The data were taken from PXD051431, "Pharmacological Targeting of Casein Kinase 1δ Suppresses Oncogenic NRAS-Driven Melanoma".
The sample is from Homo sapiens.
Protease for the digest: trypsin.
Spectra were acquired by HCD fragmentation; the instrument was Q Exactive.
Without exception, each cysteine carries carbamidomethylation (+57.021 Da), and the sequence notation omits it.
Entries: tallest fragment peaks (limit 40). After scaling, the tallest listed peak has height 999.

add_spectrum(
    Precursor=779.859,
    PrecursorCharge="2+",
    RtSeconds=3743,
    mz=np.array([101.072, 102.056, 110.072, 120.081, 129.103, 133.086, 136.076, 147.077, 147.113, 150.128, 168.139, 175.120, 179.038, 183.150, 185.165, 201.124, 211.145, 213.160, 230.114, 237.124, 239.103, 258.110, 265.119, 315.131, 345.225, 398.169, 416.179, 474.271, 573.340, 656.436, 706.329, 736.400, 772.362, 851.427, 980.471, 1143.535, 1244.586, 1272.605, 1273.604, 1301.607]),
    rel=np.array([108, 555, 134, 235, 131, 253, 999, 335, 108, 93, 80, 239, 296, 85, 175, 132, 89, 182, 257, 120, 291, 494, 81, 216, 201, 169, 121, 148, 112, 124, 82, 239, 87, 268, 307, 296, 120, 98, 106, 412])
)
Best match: none found
Precursor neutral mass: 1557.703 Da